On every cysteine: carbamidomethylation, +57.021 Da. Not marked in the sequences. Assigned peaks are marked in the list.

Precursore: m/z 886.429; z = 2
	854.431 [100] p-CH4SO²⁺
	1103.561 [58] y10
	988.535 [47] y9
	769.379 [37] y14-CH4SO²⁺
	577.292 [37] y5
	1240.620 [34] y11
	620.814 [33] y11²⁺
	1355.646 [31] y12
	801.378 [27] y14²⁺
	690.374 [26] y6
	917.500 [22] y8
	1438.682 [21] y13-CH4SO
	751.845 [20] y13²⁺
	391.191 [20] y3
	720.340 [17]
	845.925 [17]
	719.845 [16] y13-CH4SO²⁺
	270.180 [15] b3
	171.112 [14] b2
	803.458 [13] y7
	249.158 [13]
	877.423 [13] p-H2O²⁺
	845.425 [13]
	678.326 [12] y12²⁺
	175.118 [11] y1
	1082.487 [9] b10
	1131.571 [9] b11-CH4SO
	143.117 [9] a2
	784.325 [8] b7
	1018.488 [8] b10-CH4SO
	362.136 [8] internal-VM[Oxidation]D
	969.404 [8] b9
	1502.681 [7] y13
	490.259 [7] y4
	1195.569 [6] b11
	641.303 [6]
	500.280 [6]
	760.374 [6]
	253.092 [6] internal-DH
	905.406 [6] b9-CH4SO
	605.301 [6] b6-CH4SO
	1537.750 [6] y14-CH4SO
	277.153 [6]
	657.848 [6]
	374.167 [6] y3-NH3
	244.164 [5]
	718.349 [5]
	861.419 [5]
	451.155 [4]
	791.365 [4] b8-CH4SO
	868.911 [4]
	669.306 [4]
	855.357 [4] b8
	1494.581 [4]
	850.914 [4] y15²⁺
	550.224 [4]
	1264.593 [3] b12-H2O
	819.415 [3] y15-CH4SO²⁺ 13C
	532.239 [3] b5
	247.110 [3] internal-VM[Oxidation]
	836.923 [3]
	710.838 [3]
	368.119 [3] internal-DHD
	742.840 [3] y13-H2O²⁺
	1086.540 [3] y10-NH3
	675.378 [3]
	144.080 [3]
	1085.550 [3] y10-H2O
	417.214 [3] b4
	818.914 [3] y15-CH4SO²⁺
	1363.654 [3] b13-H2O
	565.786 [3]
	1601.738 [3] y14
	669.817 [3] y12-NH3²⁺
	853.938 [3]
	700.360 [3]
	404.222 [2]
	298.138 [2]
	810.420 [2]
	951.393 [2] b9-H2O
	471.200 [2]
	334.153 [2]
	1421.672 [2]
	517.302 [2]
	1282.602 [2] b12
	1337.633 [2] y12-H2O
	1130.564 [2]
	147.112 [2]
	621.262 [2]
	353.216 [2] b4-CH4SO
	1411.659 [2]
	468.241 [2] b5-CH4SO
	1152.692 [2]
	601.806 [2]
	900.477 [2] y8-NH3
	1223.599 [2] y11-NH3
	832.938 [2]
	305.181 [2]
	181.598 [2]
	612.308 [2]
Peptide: AVVM[Oxidation]DHDANIISVSQ[Deamidated]R
Confidence: fairly confident
Mods: oxidation on M4 and deamidation on Q15
Molecular formula: C73H122N22O27S
Calculated monoisotopic mass: 1770.8570 Da
Matched intensity: 81%
Cleavages seen: 14 of 15
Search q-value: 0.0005
Precursor neutral mass: 1770.843 Da
Order not fixed by the main ion series: S14-Q15

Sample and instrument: Proteins were cut into peptides with trypsin. Instrument and fragmentation method: Orbitrap Fusion Lumos, HCD.